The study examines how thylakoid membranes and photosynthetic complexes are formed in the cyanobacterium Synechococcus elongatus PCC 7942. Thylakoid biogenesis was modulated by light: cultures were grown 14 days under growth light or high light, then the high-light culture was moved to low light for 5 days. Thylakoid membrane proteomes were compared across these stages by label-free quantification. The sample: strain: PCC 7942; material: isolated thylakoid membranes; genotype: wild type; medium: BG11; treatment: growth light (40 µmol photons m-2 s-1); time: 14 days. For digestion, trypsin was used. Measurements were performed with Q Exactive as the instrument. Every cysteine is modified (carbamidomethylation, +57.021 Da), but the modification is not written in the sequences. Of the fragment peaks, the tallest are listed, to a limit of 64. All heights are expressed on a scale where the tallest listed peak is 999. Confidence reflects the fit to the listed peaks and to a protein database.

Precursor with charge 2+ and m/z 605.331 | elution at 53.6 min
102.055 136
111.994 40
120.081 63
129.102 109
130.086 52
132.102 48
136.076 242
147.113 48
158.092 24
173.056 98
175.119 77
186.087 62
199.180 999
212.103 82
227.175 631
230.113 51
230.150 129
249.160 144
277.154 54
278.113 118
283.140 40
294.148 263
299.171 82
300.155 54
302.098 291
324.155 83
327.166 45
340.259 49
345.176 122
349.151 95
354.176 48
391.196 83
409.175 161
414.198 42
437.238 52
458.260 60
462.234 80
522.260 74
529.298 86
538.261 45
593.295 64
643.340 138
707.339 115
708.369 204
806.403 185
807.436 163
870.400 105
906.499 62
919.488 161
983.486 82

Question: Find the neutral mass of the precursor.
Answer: 1208.647 Da, calculated as (m/z − 1.00728) × 2.

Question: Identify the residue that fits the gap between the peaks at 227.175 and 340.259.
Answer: Delta = 113.084; match: leucine or isoleucine (L/I) (residue mass 113.084).

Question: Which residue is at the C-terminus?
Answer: That is lysine (K).

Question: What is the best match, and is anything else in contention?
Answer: LLLYNALDM[Oxidation]K (prob. 0.99)

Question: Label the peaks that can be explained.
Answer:
129.102,y1-H2O
130.086,y1-NH3
136.076,imm(Y)
147.113,y1
158.092,int. NA-CO
186.087,int. NA
199.180,a2
227.175,b2
230.150,y2-CH4SO
249.160,int. LY-CO
277.154,int. LY
278.113,int. YN
294.148,y2
299.171,int. NAL
300.155,int. ALD
340.259,b3
345.176,y3-CH4SO
349.151,int. YNA
354.176,y6++
391.196,int. LYN
409.175,y3
414.198,int. NALD
458.260,y4-CH4SO
462.234,int. LYNA
522.260,y4
529.298,y5-CH4SO
593.295,y5
643.340,y6-CH4SO
707.339,y6
806.403,y7-CH4SO
870.400,y7
919.488,y8-CH4SO
983.486,y8

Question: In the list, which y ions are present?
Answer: y1, y2, y3, y4, y5, y6, y7 and y8.

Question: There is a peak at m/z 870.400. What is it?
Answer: At m/z 870.400 the ion is y7, which denotes the last 7 residues (YNALDMK), charge 1+.